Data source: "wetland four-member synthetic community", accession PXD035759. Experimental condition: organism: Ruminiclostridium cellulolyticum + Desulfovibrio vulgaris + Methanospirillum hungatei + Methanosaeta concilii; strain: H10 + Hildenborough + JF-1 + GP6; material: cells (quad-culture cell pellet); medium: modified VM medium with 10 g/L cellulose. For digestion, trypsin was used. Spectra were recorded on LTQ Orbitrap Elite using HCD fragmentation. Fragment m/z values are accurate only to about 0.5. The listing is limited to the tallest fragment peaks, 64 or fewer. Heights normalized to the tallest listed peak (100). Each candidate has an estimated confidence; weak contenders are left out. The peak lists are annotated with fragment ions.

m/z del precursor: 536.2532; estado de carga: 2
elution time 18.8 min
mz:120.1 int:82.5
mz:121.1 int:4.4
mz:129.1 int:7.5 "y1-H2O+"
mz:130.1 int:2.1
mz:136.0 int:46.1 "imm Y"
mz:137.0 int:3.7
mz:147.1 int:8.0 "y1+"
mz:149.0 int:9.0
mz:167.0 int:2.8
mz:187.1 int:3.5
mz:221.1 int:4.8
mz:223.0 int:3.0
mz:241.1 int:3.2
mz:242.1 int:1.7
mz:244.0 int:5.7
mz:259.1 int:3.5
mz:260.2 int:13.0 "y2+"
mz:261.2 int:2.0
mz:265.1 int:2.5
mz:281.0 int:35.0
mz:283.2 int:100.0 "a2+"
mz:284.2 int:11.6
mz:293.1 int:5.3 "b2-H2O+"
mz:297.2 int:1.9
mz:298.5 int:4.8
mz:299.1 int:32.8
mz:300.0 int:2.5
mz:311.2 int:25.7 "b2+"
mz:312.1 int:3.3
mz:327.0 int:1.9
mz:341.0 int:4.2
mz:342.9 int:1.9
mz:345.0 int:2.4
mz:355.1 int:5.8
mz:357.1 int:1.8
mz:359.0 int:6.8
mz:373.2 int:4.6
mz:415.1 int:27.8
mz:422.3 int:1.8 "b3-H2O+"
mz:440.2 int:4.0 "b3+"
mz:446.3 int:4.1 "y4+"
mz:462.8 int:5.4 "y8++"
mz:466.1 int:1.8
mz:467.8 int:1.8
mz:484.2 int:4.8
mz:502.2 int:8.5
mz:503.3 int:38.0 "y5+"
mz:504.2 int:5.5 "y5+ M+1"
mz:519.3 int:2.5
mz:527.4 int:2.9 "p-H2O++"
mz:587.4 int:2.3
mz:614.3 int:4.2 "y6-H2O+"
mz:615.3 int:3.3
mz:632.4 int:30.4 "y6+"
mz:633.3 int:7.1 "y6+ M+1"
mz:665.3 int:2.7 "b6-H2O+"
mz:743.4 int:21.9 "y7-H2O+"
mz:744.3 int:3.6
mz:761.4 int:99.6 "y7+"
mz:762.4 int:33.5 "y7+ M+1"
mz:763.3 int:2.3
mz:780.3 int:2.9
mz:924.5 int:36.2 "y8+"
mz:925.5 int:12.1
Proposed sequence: FYEEGGEIK
Estimated probability: 99%
Mods: none; Formula: C49H70N10O17; Calculated monoisotopic mass: 1070.4920 Da; Organism: Ruminiclostridium cellulolyticum; Neutral mass: 1070.492 Da; Order not shown by the fragments: G6-E7